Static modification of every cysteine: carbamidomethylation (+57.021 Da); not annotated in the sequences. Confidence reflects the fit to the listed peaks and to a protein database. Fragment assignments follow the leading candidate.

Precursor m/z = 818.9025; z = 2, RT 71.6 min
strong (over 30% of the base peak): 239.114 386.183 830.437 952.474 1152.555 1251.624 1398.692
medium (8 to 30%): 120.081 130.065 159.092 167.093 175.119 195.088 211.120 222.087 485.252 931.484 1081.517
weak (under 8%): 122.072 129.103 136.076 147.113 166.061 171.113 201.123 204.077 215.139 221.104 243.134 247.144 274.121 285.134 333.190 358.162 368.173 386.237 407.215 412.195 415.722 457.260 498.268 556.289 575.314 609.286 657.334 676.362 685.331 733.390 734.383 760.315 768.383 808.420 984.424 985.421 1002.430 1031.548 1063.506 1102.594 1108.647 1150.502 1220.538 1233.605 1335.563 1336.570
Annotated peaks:
175.119,y1 +R
609.286,y5
952.474,y8 +PFV
1081.517,y9 +E
1152.555,y10 +A
1251.624,y11 +V
1398.692,y12 +F
768.383,y13^2 +H
239.114,b2 +TH
386.183,b3 +F
485.252,b4 +V
556.289,b5 +A
685.331,b6 +E
1063.506,y9-18
1233.605,y11-18
221.104,b2-18
368.173,b3-18
211.120,a2
657.334,a6
171.113,internal VA
247.144,internal FV
285.134,internal HF
120.081,imm F
Best candidate: THFVAEPFVMATMR
Probability correct: 99%
PTMs: none
Backbone bonds with an ion: 8 of 13
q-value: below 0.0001
Taxon: Myxococcus xanthus
Observed mass: 1635.790 Da

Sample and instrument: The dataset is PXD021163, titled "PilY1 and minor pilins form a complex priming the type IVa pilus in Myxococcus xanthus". Sampled organism(s): Myxococcus xanthus DK 1622. Sample conditions: strain: DK1622 derivative. Digested with trypsin. For these measurements the instrument was Q Exactive.